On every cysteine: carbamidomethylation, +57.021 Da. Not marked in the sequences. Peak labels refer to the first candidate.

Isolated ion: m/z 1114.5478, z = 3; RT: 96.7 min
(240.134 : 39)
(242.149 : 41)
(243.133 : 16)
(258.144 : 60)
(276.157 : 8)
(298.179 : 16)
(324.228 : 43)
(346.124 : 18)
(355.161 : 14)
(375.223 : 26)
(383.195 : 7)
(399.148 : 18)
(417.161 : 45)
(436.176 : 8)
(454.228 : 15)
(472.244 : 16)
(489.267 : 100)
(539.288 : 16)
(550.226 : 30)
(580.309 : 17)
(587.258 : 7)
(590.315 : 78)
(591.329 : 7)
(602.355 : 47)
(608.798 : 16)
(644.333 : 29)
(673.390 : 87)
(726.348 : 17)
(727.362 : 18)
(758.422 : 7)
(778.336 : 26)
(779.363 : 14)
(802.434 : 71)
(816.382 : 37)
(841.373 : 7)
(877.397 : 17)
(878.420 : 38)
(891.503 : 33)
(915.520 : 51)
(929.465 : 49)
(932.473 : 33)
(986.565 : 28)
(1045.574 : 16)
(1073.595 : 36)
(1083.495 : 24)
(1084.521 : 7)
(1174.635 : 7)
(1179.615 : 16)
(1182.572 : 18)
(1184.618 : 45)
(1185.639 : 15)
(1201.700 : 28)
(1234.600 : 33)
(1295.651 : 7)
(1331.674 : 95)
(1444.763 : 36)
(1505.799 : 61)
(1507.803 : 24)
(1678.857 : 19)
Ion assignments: no assignments
First choice: unknown
Observed mass: 3340.622 Da

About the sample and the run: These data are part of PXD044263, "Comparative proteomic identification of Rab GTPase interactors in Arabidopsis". The specimen is from Arabidopsis thaliana. Conditions of this sample: strain: Col-0; material: roots; treatment: naphthyl acetic acid; dose: 5 µM; time: 3 days after treatment (17 days growth); medium: 0.3x Murashige and Skoog, 1% sucrose, liquid; extract: anti-GFP co-immunoprecipitation of crosslinked microsomes. Proteolytic enzyme: trypsin. Mass spectrometer: Q Exactive.